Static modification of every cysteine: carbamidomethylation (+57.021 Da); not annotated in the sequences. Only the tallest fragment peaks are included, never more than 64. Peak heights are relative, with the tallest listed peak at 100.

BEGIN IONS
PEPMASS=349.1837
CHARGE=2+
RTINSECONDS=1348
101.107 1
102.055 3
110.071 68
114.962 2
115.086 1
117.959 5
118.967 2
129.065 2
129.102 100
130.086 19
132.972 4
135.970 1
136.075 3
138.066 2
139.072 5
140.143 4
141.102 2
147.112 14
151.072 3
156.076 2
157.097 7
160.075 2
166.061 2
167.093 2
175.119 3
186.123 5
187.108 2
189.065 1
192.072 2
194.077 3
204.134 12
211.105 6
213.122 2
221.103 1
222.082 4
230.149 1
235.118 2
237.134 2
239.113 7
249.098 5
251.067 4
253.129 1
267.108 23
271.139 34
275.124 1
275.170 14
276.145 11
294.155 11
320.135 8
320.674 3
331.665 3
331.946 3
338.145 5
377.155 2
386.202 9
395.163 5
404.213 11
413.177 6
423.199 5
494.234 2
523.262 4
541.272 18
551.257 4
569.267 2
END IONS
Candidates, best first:
#1 GVHEAGK: firm
PTMs: none; Calculated monoisotopic mass: 696.3555 Da; Intensity explained: 82%; Cleavages seen: 6 of 6; Neutral mass: 696.353 Da; Peptide ends: one end was not made by the enzyme
Annotation: 101.107 is K immonium; 102.055 is E immonium; 110.071 is H immonium; 129.065 is int AG; 129.102 is a2; 130.086 is y1-17; 147.112 is y1; 157.097 is b2; 186.123 is y2-18; 187.108 is y2-17; 204.134 is y2; 237.134 is int VH; 239.113 is int HE-28; 249.098 is int HE-18; 267.108 is int HE; 271.139 is y5^2; 275.170 is y3; 276.145 is b3-18; 294.155 is b3; 320.135 is int HEA-18; 320.674 is y6^2; 338.145 is int HEA; 386.202 is y4-18; 395.163 is int HEAG; 404.213 is y4; 423.199 is b4; 494.234 is b5; 523.262 is y5-18; 541.272 is y5; 551.257 is b6

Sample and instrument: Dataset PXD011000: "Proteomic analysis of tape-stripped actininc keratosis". The origin of the sample is Homo sapiens. Recorded for this sample: material: tape-stripped skin stratum corneum; clinical group: normal skin. Proteolysis was carried out with trypsin. Data were collected with HCD fragmentation on Q Exactive.